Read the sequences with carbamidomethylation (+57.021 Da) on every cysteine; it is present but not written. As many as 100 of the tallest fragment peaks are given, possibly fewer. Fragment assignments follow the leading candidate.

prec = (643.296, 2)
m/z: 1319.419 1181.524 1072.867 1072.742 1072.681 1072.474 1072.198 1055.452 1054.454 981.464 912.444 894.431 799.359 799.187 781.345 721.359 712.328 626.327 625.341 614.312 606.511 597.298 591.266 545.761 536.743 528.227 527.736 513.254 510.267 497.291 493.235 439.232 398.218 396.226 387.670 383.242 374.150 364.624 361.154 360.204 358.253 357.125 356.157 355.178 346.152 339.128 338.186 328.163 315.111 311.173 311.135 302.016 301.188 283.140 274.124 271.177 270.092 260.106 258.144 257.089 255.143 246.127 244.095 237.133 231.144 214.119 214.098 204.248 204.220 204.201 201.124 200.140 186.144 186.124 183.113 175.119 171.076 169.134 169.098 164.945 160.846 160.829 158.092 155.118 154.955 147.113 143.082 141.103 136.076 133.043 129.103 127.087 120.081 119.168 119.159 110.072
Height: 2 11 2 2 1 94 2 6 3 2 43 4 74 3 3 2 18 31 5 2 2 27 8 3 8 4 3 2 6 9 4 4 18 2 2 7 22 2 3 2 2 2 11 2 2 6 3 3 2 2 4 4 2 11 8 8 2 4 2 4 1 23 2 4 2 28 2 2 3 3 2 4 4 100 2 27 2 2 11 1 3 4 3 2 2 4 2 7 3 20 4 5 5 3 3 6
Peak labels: 175.119 (y1 +R); 338.186 (y2 +Y); 439.232 (y3 +T); 510.267 (y4 +A); 597.298 (y5 +S); 712.328 (y6 +D); 799.359 (y7 +S); 912.444 (y8 +L); 1072.474 (y9 +C); 536.743 (y9 2+); 214.119 (b2 +NV); 374.150 (b3 +C); 158.092 (y1-NH3); 781.345 (y7-H2O); 894.431 (y8-H2O); 1054.454 (y9-H2O); 1055.452 (y9-NH3); 527.736 (y9-H2O 2+); 528.227 (y9-NH3 2+); 357.125 (b3-NH3); 186.124 (a2); 346.152 (a3); 183.113 (internal-LS-H2O); 201.124 (internal-LS); 246.127 (internal-CL-CO); 260.106 (internal-VC); 274.124 (internal-CL); 361.154 (internal-CLS); 133.043 (Imm-C(cam)); 136.076 (Imm-Y)
Potential peptides:
1. NVCLSDSATYR | 0.99
Modified residues: only the fixed ones
Intensity explained: 66%
Bonds covered: 9 of 10
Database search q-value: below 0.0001
Protein: Isoform 6 of Titin (TTN, Q8WZ42-6)
Position in protein: 5442-5452
Observed mass: 1284.577 Da
Order not fixed by the main ion series: N1-V2

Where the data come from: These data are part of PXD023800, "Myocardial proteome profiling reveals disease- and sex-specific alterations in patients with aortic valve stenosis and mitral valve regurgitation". Sample organism: Homo sapiens. Conditions of this sample: run type: pooled QC; method: Q Exactive HF-X, label-free data-dependent acquisition, unfractionated. The digesting enzyme was trypsin. Precursors were fragmented using HCD.